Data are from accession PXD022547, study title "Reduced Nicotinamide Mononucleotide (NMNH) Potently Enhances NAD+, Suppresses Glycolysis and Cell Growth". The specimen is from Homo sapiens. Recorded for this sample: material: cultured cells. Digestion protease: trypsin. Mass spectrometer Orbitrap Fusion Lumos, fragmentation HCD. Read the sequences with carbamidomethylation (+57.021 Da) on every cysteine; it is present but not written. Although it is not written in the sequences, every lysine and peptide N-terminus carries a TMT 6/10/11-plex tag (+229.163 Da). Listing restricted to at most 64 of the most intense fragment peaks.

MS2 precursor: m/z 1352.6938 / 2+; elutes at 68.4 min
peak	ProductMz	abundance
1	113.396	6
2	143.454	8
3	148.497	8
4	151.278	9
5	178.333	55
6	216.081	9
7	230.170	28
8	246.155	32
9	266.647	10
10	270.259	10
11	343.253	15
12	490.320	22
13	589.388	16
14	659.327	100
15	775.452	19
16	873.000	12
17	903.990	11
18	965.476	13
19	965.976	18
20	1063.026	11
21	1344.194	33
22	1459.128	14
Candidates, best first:
1. LFVGEPVWTAYNRPADHFEAR, probability 90%
Monoisotopic mass: 2703.3761 Da | Precursor error: -1.1 ppm | Matched intensity: 65% | Backbone bonds with an ion: 6 of 20 | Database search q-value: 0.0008 | Organism: Homo sapiens | Residues the ladder does not order: G4-E5, P6-D16, H17-E19, A20-R21
Marked peaks: 246.155 y2, 659.327 y5, 965.476 y16++, 343.253 b1, 490.320 b2, 589.388 b3, 775.452 b5, 1344.194 precursor-NH3++, 230.170 whole tag, 965.976 y16++ isotope